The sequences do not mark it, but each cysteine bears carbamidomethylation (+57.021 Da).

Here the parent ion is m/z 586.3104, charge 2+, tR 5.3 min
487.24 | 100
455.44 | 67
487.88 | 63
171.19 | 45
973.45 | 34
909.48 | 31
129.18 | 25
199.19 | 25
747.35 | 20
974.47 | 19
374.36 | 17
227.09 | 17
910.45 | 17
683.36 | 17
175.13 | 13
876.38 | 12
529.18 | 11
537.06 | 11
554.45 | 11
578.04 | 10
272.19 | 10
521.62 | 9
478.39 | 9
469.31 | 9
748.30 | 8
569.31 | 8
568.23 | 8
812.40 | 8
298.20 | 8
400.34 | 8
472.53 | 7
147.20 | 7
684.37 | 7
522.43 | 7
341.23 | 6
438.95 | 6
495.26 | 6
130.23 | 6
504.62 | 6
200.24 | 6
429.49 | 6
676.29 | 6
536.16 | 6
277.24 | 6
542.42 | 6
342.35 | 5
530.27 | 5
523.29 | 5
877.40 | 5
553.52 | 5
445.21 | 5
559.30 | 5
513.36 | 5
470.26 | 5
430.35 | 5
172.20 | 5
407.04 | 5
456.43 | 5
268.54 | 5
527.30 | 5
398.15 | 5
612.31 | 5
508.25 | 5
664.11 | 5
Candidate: VVPEAM(+15.99)EKPR (0.99)
Calculated monoisotopic mass: 1170.6067 Da; Precursor mass error: -0.4 ppm; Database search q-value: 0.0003; From protein: NAD-dependent protein deacylase (cobB, Q8X8E0); Location: 33-42; Species: Escherichia coli; Precursor neutral mass: 1170.606 Da; Residues the ladder does not order: none
Marked peaks: a2 = 171.19; y1 = 175.13; b2 = 199.19; y2 = 272.19; y6++ = 374.36; y3 = 400.34; y8-H2O++ or b5-H2O = 478.39; y8++ = 487.24; y4 = 529.18; y9++ = 537.06; precursor-NH3++ = 578.04; y5 = 676.29; y6 = 747.35; y6 isotope = 748.30; y7 = 876.38; y7 isotope = 877.40; y8 = 973.45; y8 isotope = 974.47

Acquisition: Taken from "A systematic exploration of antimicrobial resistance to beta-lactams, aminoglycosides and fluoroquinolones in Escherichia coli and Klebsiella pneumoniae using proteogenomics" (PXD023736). The analysed material came from Escherichia coli. Sample details: material: cell pellet; medium: Mueller-Hinton II broth; time: overnight culture. Proteins were subjected to digestion with trypsin. Spectra were recorded on Orbitrap Fusion Lumos using HCD fragmentation. Fragment masses are of low resolution, good to about 0.5 m/z.